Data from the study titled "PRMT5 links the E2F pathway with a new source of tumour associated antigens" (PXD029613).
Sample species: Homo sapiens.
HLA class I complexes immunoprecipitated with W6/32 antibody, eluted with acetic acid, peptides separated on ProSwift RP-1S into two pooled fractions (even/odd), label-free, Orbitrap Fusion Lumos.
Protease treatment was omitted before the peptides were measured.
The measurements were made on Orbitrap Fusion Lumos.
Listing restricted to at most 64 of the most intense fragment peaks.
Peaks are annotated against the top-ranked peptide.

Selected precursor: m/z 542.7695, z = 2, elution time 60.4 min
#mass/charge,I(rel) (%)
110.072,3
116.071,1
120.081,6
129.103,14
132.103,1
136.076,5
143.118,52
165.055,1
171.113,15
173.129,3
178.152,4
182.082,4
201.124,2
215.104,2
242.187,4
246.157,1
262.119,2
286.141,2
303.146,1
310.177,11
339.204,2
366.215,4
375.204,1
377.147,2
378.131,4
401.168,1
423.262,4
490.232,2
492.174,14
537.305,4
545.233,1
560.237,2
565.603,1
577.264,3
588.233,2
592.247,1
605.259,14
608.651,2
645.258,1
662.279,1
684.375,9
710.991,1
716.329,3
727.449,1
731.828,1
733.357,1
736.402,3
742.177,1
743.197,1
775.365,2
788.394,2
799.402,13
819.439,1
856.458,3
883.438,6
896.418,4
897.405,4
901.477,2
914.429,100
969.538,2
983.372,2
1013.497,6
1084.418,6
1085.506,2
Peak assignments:
y1 +Y 182.08
y2 +K 310.18
y3 +L 423.26
y4 +N 537.31
y5 +F 684.38
y6 +D 799.40
y7 +D 914.43
y8 +V 1013.50
b2 +AV 171.11
b3 +D 286.14
b4 +D 401.17
b6 +FN 662.28
b7 +L 775.37
y7-H2O 896.42
y7-NH3 897.41
b6-NH3 645.26
a2 143.12
VD internal 215.10
LK internal 242.19
FN internal 262.12
FNL internal 375.20
DFN internal 377.15
DDF internal 378.13
DFNL internal 490.23
DDFN internal 492.17
immonium F 120.08
immonium Y 136.08
ID: AVDDFNLKY (0.99)
PTMs: none; Chemical formula: C50H73N11O16; Monoisotopic mass: 1083.5237 Da; Precursor mass error: +0.7 ppm; Matched intensity: 72%; Cleavages seen: 8 of 8; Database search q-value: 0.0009; Organism: Homo sapiens